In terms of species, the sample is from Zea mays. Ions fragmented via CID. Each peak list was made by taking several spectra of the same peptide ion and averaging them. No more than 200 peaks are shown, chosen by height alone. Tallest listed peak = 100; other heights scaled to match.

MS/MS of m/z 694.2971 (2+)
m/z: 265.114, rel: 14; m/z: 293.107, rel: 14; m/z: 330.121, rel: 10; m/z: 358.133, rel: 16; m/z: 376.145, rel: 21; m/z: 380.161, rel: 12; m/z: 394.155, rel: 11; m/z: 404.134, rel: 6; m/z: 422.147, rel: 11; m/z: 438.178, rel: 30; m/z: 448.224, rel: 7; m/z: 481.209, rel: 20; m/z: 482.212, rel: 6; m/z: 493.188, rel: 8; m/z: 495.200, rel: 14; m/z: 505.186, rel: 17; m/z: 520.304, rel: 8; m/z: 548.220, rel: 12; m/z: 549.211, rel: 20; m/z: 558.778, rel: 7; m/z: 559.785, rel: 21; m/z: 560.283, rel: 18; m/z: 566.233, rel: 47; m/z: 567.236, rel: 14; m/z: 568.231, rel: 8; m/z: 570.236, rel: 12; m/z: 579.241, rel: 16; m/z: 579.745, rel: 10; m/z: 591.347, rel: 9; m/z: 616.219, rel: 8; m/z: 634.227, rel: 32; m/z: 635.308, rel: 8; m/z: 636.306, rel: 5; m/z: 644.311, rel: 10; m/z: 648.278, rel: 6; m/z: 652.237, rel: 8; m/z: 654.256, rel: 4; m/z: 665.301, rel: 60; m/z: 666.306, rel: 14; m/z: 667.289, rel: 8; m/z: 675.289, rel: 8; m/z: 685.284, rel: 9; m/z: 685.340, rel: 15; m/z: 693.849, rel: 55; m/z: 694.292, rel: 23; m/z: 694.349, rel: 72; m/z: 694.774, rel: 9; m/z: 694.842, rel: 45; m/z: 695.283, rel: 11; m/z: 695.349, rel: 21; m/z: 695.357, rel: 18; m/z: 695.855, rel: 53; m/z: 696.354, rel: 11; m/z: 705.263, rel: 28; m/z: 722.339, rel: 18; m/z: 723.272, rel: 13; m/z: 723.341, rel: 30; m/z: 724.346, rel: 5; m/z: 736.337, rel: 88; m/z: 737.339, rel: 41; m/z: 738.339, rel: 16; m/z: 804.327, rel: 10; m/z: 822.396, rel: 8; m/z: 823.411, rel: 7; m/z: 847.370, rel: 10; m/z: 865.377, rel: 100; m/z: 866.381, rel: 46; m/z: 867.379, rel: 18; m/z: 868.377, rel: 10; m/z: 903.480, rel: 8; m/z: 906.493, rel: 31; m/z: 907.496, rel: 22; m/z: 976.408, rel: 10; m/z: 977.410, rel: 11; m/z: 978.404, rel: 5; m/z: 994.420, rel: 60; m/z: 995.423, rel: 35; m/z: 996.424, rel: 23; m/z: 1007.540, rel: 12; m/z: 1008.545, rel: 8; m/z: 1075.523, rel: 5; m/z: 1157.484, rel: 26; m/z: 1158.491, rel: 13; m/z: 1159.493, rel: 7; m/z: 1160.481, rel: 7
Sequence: ETYEEAVQC(+57.02)MK 0.99
Monoisotopic mass: 1386.5796 Da; Matched intensity: 61%
Fragment annotation:
- y7, 865.377
- y6, 736.337
- y5, 665.301
- y8, 994.420
- y4, 566.233
- y7 13C, 866.381
- y6 13C, 737.339
- y8 13C, 995.423
- b5-H2O, 634.227
- y3, 438.178
- b6-H2O, 705.263
- y9, 1157.484
- p(2+), 694.292
- y8 13C2, 996.424
- b3-H2O, 376.145
- y4-NH3, 549.211
- y7 13C2, 867.379
- b4-H2O, 505.186
- y9(2+), 579.241
- y6 13C2, 738.339
- y5 13C, 666.306
- y4 13C, 567.236
- YE internal, 293.107
- TY internal, 265.114
- b6, 723.272
- y9 13C, 1158.491
- y9-H2O(2+), 570.236
- y4-H2O, 548.220
- YEE internal, 422.147
- y8-H2O 13C, 977.410
- a6, 695.283
- b3, 394.155
- y8-H2O, 976.408
- y7 13C3, 868.377
- y7-H2O, 847.370
- y9(2+) 13C, 579.745
- b7-H2O, 804.327
- EEA internal, 330.121
- p-H2O(2+), 685.284
- y4 13C2, 568.231
- b5, 652.237
- YEEA internal, 493.188
- y9 13C2, 1159.493
- y9 13C3, 1160.481
- YEE-H2O internal, 404.134
- y5-NH3, 648.278
- y8-H2O 13C2, 978.404